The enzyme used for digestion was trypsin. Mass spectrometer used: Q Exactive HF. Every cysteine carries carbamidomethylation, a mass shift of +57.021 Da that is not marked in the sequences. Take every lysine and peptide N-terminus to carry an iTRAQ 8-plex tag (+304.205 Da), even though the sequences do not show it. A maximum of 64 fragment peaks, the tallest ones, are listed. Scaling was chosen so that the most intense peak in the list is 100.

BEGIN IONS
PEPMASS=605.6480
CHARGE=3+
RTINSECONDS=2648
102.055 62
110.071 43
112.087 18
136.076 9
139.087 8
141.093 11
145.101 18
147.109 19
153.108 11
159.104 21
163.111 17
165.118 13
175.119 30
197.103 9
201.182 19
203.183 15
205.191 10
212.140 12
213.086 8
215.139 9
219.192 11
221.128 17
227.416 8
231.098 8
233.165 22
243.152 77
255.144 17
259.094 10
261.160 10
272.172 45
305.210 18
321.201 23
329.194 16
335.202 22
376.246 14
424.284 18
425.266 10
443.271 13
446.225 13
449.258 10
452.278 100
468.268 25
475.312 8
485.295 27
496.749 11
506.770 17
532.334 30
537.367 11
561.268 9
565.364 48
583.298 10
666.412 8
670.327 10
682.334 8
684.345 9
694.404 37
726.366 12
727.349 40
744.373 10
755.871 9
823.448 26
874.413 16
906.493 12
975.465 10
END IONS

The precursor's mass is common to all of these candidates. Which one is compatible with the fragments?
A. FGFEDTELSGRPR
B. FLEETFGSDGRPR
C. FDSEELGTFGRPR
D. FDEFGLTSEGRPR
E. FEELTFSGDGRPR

Answer B: FLEETFGSDGRPR.

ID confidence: very high, 99%
Peak labels: 175.119: y(1)+; 272.172: y(2)+; 485.295: y(4)+; 243.152: y(4)++; 744.373: y(7)+; 446.225: y(8)++; 496.749: y(9)++; 561.268: y(10)++; 682.334: y(12)++; 452.278: b(1)+; 565.364: b(2)+; 694.404: b(3)+; 823.448: b(4)+; 255.144: y(2)-NH3+; 468.268: y(4)-NH3+; 583.298: y(5)-NH3+; 670.327: y(6)-NH3+; 726.366: y(7)-H2O+; 727.349: y(7)-NH3+; 874.413: y(8)-NH3+; 975.465: y(9)-NH3+; 906.493: b(5)-H2O+; 424.284: a(1)+; 537.367: a(2)+; 666.412: a(3)+; 213.086: internal ET-H2O; 231.098: internal ET; 259.094: internal EE; 102.055: immonium E; 112.087: immonium R-NH3